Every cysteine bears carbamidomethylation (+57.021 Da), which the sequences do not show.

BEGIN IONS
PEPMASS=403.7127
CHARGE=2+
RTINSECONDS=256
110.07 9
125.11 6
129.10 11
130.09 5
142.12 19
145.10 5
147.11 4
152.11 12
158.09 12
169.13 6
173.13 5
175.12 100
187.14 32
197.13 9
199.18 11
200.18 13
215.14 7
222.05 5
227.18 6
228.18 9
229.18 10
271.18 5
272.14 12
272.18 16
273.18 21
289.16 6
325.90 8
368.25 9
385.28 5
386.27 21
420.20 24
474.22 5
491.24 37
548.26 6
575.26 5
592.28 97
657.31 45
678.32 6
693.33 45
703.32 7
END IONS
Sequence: LTTAMNR
Certainty: 99%
Close rivals: none in contention
Modifications: none
Calculated monoisotopic mass: 805.4116 Da
Bonds covered: 6 of 6
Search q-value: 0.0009
Measured neutral mass: 805.411 Da
Residues the ladder does not order: none
Interpreted peaks: 158.09 (y(1)-17), 175.12 (y(1)), 187.14 (a(2)), 197.13 (b(2)-18), 215.14 (b(2)), 272.14 (y(2)-17), 289.16 (y(2)), 420.20 (y(3)), 474.22 (y(4)-17), 491.24 (y(4)), 575.26 (y(5)-17), 592.28 (y(5)), 693.33 (y(6))

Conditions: Cleavage enzyme: trypsin. Analysis was carried out on Orbitrap Fusion Lumos.